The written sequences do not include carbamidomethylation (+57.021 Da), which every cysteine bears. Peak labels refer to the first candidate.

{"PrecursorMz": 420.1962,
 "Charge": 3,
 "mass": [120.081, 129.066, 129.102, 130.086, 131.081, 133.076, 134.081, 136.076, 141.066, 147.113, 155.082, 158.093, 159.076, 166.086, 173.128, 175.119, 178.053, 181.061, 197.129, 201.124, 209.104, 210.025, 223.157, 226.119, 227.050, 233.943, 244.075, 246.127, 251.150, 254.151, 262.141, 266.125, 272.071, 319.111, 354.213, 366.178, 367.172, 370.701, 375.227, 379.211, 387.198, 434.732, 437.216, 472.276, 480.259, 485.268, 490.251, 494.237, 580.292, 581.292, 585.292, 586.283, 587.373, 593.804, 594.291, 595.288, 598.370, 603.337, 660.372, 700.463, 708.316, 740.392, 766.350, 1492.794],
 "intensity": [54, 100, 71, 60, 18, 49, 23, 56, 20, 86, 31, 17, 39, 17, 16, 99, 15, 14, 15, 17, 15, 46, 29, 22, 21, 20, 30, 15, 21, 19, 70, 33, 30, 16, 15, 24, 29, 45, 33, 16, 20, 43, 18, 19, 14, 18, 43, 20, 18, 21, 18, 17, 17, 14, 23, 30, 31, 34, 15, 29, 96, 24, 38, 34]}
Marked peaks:
147.113 y1
262.141 y2
375.227 y3
490.251 y4
603.337 y5
740.392 y6
370.701 y6++
434.732 y8++
129.102 y1-H2O
130.086 y1-NH3
272.071 b2-H2O
266.125 int. GAH
366.178 int. HID
367.172 int. TGAH
379.211 int. GAHI
437.216 int. AHID
Suggested sequence: ECTGAHIDIDK - firm
Mods: only the fixed ones; Chemical formula: C51H83N15O20S; Backbone bonds with an ion: 7 of 10; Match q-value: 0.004; Protein's organism: Mus musculus; Precursor neutral mass: 1257.567 Da; Residues the ladder does not order: E1-T3, G4-A5

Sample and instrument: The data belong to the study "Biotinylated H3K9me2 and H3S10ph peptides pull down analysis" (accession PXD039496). Species: Mus musculus. Sample details: strain: EGFP-SSC cell line; material: spermatogonial stem cell lysate; treatment: H3S10ph peptide bait; time: 48 h differentiation co-culture; extract: biotin-streptavidin peptide pull-down, on-bead digest. Protease for the digest: trypsin. The measurements were made on Orbitrap Fusion Lumos. Peaks come from MaxQuant's processed lists, in which most multiply charged fragments are given as 1+.